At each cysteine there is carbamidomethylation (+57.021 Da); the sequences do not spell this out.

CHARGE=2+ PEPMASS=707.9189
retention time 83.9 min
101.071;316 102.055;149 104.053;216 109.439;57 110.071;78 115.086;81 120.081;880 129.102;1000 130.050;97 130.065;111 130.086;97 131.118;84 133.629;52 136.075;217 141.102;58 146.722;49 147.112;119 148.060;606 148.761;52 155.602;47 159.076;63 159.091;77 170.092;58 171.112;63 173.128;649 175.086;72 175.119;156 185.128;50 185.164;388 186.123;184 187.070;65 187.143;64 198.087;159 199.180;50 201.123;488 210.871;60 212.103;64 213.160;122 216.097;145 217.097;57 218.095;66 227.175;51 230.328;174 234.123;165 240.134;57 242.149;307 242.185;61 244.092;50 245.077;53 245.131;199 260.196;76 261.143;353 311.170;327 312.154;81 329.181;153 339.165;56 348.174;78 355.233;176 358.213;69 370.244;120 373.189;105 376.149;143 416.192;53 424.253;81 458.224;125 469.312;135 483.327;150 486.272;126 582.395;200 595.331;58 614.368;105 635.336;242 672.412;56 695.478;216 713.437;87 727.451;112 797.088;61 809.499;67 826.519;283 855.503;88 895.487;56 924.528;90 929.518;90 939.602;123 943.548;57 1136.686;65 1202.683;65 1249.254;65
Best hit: VLKQLLMLQSLE (very strong, 99%)
Modifications: none; Calculated monoisotopic mass: 1413.8265 Da; Error: -2.3 ppm; Explained intensity: 37%; Cleavages seen: 9 of 11; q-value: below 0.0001; Source protein: AP-2 complex subunit sigma (AP2S1, P53680); Taxon: Homo sapiens; Observed mass: 1413.823 Da
Peak assignments:
y1	148.060
a2	185.164
y2	261.143
int LQS-H2O	311.170
imm(Q)	101.071
b7	826.519
imm(M)	104.053
b6	695.478
b5	582.395
int QLL	355.233
int LQS	329.181
int LKQL	483.327
imm(E)	102.055
b4	469.312
int QLLM	486.272
y4-H2O	458.224
b8	939.602
b2	213.160
int LKQ	370.244
int MLQ	373.189
y1-H2O	130.050
y3	348.174
int LLM	358.213
b7-NH3	809.499
b10-H2O	1136.686
y10	1202.683

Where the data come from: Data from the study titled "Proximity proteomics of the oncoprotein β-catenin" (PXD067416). Sampled organism(s): Homo sapiens. The sample: strain: HEK293T; material: cells, streptavidin pull-down of biotinylated proteins; treatment: biotin; dose: 500 µM biotin; time: 3 h biotin labelling; medium: DMEM with 10% fetal bovine serum. The enzyme used for digestion was trypsin. Run on LTQ Orbitrap Velos, fragmented with HCD.